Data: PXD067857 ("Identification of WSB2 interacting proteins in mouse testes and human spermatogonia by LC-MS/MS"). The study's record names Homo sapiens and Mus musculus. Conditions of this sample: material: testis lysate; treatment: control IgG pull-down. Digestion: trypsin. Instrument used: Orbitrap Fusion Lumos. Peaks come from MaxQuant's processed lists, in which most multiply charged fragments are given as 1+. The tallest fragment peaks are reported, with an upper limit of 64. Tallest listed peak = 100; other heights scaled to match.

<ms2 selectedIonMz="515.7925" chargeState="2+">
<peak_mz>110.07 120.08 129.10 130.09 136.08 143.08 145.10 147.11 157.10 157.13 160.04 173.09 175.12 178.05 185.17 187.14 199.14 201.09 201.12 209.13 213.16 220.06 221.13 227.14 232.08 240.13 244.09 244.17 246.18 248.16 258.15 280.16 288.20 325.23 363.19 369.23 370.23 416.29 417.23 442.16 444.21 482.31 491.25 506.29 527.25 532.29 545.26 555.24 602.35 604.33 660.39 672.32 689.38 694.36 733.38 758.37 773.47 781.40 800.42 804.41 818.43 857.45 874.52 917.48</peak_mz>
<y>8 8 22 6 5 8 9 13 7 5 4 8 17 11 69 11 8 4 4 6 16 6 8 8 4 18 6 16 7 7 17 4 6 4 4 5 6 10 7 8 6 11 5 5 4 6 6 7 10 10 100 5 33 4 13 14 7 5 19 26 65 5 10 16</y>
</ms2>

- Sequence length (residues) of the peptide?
  Its length is 10 residues.

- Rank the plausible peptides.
  * LVESGEGLVK (confident)

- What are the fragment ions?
  129.10 -> y1-H2O | 130.09 -> y1-NH3 | 147.11 -> y1 | 185.17 -> a2 | 213.16 -> b2 | 244.09 -> GEG internal | 246.18 -> y2 | 416.29 -> y4 | 602.35 -> y6 | 672.32 -> b7 | 689.38 -> y7 | 800.42 -> y8-H2O | 818.43 -> y8

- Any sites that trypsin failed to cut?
  It has none.

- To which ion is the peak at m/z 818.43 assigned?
  That's y8 at m/z 818.43, in other words the last 8 residues (ESGEGLVK), charge 1+.

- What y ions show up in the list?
  y1, y2, y4, y6, y7 and y8.